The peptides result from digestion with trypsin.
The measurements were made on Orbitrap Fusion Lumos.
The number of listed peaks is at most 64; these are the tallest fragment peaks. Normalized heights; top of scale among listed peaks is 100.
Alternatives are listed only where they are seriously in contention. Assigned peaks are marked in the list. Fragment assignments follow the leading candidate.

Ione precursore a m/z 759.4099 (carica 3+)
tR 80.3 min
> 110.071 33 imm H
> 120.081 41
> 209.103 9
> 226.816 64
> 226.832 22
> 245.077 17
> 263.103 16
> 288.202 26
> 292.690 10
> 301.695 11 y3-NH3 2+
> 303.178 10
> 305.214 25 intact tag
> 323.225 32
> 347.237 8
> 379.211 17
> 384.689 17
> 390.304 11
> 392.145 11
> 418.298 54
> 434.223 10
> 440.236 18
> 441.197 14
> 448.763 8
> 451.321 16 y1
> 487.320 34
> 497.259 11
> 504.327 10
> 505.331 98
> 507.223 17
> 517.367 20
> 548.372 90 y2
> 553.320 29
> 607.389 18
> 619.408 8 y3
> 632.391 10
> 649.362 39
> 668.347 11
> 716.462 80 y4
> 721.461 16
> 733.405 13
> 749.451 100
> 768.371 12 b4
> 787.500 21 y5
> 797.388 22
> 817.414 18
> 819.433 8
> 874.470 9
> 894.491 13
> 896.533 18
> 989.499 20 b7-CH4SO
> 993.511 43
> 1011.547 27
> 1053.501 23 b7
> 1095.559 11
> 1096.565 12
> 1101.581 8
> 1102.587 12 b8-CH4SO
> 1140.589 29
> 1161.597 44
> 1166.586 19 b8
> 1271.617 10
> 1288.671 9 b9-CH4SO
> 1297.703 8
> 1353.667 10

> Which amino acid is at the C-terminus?
Lysine, i.e. K.

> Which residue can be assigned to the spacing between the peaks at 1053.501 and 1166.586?
Peak-to-peak difference 113.085; matches leucine or isoleucine (L/I), residue mass 113.084.

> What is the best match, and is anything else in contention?
1) (tmtpro)-CVNM(ox)VADLWHAPAPK(tmtpro) (prob. 99%)

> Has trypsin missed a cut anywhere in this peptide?
None were missed.

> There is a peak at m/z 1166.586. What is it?
m/z 1166.586 = b8; the first 8 residues (CVNMVADL), charge 1+.